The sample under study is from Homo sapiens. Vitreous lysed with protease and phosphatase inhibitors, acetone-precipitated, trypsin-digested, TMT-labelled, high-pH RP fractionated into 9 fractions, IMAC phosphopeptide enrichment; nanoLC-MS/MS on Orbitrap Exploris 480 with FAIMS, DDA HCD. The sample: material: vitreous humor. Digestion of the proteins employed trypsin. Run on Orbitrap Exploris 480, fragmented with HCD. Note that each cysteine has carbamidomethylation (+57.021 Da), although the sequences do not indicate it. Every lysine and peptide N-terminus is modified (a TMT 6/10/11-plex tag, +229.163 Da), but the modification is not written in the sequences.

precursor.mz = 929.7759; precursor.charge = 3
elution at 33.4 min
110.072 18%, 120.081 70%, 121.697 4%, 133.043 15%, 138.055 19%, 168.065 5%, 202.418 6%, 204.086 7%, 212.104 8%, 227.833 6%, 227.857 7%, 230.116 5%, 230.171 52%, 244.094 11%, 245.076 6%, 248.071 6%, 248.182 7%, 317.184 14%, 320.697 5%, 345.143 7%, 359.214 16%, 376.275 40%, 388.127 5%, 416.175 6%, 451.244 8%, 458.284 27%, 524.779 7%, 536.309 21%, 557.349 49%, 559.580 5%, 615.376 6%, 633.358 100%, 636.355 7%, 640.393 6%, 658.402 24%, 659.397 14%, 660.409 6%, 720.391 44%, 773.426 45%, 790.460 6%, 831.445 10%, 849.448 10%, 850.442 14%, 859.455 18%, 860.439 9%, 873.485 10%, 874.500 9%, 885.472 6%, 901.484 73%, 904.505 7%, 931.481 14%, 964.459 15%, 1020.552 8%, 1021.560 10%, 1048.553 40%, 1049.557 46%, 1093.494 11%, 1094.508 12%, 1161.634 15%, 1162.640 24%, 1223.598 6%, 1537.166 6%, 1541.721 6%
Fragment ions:
120.081,immonium F
133.043,immonium C(cam)
212.104,int. TQ-18
230.116,int. TQ
230.171,whole tag
244.094,int. DQ
245.076,int. ED
248.071,int. CS
317.184,y3^2+
345.143,int. TDQ
359.214,b1
376.275,y1
458.284,b2
536.309,y2
557.349,b3
633.358,y3
640.393,b4-18
658.402,b4
720.391,y4
773.426,b5
849.448,y5
873.485,a6
901.484,b6
964.459,y6
1020.552,a7
1021.560,a7 M+1
1048.553,b7
1049.557,b7 M+1
1093.494,y7
1161.634,b8
Putative peptide: EVVTDQFLCSGTQEDESPCK (secure)
Modified residues: only the fixed ones; Formula: C111[13C]8H189N27[15N]2O43S2; Calculated mass: 2786.3145 Da; Precursor mass error: -3.1 ppm; Backbone bonds with an ion: 15 of 19; Protein: Complement C2 (C2, P06681); Species: Homo sapiens; Observed mass: 2786.306 Da; Residues whose order the peaks leave open: C9-Q13